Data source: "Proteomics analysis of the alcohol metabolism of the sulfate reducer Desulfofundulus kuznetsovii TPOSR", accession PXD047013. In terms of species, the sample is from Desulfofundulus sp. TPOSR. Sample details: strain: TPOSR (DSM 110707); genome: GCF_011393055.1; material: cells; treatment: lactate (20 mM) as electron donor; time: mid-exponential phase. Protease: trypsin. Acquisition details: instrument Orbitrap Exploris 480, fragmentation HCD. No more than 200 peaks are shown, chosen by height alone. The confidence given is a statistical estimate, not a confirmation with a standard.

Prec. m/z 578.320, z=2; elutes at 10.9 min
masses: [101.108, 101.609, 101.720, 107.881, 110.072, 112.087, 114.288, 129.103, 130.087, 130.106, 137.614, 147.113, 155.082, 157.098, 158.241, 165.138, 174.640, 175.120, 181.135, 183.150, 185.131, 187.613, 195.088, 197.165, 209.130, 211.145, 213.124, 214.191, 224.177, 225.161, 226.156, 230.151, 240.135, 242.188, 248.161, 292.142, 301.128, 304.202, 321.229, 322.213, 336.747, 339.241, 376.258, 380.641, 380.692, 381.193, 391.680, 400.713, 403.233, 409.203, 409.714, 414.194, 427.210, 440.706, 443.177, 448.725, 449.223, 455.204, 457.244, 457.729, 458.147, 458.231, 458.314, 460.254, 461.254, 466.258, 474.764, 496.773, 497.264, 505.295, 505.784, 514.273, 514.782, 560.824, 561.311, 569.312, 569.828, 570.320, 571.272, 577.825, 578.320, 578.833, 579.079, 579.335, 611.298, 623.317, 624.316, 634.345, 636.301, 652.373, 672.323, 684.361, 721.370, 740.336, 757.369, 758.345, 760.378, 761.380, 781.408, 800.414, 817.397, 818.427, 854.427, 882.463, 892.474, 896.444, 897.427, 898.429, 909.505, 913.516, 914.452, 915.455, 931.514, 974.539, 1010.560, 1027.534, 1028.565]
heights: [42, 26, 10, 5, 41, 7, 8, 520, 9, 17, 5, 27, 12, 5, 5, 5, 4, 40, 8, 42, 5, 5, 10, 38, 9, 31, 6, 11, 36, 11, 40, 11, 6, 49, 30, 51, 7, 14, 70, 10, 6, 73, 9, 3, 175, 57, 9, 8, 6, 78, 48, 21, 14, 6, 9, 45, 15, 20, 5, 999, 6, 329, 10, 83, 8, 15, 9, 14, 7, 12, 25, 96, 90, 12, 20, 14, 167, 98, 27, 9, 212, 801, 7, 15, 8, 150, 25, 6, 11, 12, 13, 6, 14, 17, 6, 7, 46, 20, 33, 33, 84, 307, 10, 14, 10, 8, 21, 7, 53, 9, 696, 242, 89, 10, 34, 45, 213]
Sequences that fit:
- KLPGHYGVER - 0.99
Modifications: none
Order taken from the database: V8-E9
Identified fragments: 175.120 y1, 403.233 y3, 460.254 y4, 623.317 y5, 760.378 y6, 380.692 y6(2+), 817.397 y7, 409.203 y7(2+), 914.452 y8, 457.729 y8(2+), 1027.534 y9, 514.273 y9(2+), 242.188 b2, 339.241 b3, 896.444 y8-H2O, 897.427 y8-NH3, 448.725 y8-H2O(2+), 224.177 b2-H2O, 225.161 b2-NH3, 321.229 b3-H2O, 322.213 b3-NH3, 101.108 a1, 214.191 a2, 569.312 precursor-H2O(2+), 578.320 precursor(2+), 129.103 GV-CO internal, 155.082 PG internal, 157.098 GV internal, 183.150 LP-CO internal, 195.088 GH internal, 211.145 LP internal, 292.142 PGH internal, 455.204 PGHY internal, 611.298 PGHYGV internal, 110.072 imm H, 112.087 imm R-NH3, 130.106 GV-CO internal 13C, 381.193 y6(2+) 13C, 449.223 y8-H2O(2+) 13C, 458.231 y8(2+) 13C, 461.254 y4 13C, 624.316 y5 13C, 761.380 y6 13C, 898.429 y8-NH3 13C, 915.455 y8 13C